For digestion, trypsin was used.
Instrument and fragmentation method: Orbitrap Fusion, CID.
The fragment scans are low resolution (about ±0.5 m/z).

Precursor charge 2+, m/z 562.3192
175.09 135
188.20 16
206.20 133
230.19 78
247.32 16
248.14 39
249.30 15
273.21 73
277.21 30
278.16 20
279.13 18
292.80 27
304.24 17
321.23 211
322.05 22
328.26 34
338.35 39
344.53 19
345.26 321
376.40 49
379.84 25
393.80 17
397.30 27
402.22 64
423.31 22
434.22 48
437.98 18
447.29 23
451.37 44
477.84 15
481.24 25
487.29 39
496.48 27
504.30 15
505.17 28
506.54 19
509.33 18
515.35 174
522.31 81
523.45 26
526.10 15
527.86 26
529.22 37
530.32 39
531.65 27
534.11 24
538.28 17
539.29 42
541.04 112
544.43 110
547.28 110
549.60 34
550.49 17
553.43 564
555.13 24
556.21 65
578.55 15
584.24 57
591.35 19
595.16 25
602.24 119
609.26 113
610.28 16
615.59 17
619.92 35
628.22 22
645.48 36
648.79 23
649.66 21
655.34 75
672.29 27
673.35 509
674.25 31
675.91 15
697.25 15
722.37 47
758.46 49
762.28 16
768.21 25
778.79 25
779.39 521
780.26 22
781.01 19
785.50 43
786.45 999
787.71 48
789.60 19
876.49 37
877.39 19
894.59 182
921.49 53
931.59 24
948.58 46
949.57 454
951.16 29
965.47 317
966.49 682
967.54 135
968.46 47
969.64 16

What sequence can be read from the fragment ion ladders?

The 2+ precursor ion, m/z 562.3192, has neutral mass 1122.624 Da.

y ions, from the C-terminus, starting at water plus a proton (19.018):
y1 175.09: +156.07 = R
y3 451.37: +276.28 = a gap, perhaps E + F, or E + M(+15.99), or L/I + Y
y4 522.31: +70.94 = A
y5 609.26: +86.95 = S
y6 722.37: +113.11 = L/I
y7 779.39: +57.02 = G
Between the last y ion and the whole peptide (MH+): 344.24 = D with the terminal +229.16

b ladder, starting at 1.007 for a proton, read from the N-terminus:
b1 345.26: +344.25 = D with the terminal +229.16
b2 402.22: +56.96 = G
b3 515.35: +113.13 = L/I
b4 602.24: +86.89 = S
b5 673.35: +71.11 = A
b6 786.45: +113.10 = L/I
b7 949.57: +163.12 = Y
Beyond the last b ion, up to the whole peptide (MH+, less water): 156.05 = R

(tmt)-DGLSALYR is the matched peptide, and its calculated mass is 1122.624 Da. Caveat: nothing in these steps tells L from I.

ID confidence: 99%
Ion assignments: 786.45: b(6), 553.43: prec-H2O++, 779.39: y(7), 673.35: b(5), 949.57: b(7), 345.26: b(1), 321.23: y(2)-NH3, 515.35: b(3), 175.09: y(1), 602.24: b(4), 609.26: y(5), 522.31: y(4), 655.34: b(5)-H2O, 402.22: b(2), 584.24: b(4)-H2O, 921.49: a(7), 758.46: a(6), 434.22: y(3)-NH3, 722.37: y(6), 451.37: y(3), 487.29: a(3), 674.25: b(5) isotope, 523.45: y(4) isotope, 931.59: b(7)-H2O, 780.26: y(7) isotope, 610.28: y(5) isotope